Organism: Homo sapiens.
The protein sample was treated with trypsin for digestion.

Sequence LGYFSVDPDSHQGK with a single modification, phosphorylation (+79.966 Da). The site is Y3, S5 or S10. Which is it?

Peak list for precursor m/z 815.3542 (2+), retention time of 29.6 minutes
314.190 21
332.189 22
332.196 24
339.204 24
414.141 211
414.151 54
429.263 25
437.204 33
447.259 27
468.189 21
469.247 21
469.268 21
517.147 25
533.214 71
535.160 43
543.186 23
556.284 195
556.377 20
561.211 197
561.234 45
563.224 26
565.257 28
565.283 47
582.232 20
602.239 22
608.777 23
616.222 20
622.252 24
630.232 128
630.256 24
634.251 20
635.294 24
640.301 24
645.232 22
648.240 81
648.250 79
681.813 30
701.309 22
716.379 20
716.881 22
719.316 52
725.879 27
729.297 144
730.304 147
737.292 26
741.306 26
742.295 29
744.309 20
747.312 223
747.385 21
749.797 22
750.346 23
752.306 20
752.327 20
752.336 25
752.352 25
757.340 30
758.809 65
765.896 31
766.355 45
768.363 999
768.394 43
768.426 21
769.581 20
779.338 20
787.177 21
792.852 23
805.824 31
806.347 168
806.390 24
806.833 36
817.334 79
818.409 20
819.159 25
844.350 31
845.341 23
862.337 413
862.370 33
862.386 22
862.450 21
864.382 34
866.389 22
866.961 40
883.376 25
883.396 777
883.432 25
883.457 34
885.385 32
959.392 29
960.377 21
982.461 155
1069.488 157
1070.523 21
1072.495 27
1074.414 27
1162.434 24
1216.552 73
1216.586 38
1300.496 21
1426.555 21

Take b3 at 414.141, b4 at 561.211 and y10 at 1069.488: this evidence fits Y3 and not S5. The assignment to Y3 agrees with y7 at 768.363, b7 at 862.337 and y8 at 883.396, while the assignment to S10 does not. Modification site Y3, peptide LGY[Phospho]FSVDPDSHQGK.

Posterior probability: 0.99
Fragment assignments:
332.196 y3
469.247 y4
556.284 y5
768.363 y7
883.396 y8
982.461 y9
1069.488 y10
1216.552 y11
608.777 y11²⁺
730.304 y12²⁺
758.809 y13²⁺
414.141 b3
561.211 b4
648.240 b5
747.312 b6
862.337 b7
959.392 b8
1074.414 b9
1426.555 b12
742.295 b13²⁺
750.346 y7-H2O
749.797 y13-H2O²⁺
630.232 b5-H2O
729.297 b6-H2O
533.214 a4
719.316 a6
766.355 prec-H3PO4²⁺
806.347 prec-H2O²⁺
806.833 prec-NH3²⁺
535.160 GY[Phospho]FS internal